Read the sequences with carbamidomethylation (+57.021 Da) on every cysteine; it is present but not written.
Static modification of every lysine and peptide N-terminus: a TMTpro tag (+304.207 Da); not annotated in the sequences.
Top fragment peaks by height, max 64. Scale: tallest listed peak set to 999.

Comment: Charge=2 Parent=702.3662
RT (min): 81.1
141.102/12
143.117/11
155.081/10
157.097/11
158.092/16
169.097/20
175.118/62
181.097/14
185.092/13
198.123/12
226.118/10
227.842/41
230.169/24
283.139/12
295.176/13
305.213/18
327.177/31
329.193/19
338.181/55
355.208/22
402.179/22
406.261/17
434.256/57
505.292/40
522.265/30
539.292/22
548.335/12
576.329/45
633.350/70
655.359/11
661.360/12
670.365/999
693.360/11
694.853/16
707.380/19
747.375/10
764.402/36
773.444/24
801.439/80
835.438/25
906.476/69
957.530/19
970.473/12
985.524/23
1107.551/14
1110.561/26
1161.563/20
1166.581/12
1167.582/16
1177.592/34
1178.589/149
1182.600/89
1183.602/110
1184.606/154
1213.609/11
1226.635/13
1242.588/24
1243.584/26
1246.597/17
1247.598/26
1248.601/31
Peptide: EAAGPAPSPM(+15.99)R
Match confidence: confident
Formula: C53[13C]7H99N15[15N]2O19S
Monoisotopic mass: 1402.7199 Da
Precursor mass error: -1.5 ppm
Intensity explained: 60%
Bond coverage: 7 of 10
Protein match: Cell division cycle protein 20 homolog (CDC20, Q12834)
Position in protein: 34-44
Taxon: Homo sapiens
Measured neutral mass: 1402.718 Da
Order not shown by the fragments: P5-A6, P7-S8, P9-M10
Identified fragments:
* 670.365 = precursor-CH4SO²⁺
* 801.439 = b6
* 633.350 = b4
* 906.476 = y10-CH4SO
* 175.118 = y1
* 434.256 = b1
* 576.329 = b3
* 505.292 = b2
* 764.402 = y8-CH4SO
* 835.438 = y9-CH4SO
* 773.444 = a6
* 985.524 = b8
* 402.179 = y3-NH3
* 539.292 = y5-CH4SO
* 355.208 = y3-CH4SO
* 957.530 = a8
* 707.380 = y7-CH4SO
* 305.213 = tag ion
* 406.261 = a1
* 158.092 = y1-NH3
* 970.473 = y10
* 548.335 = a3
* 693.360 = precursor-H2O²⁺

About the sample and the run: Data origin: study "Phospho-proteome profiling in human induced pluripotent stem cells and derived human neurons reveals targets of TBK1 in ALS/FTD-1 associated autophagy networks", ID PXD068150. Sample species: Homo sapiens. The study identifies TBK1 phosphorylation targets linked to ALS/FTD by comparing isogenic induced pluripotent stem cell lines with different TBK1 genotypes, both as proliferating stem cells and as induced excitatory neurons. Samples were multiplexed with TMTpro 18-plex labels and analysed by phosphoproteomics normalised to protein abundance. Conditions of this sample: method: TMTpro 18-plex, Orbitrap HCD MS2. Digestion enzyme: trypsin. Method used for fragmentation: HCD.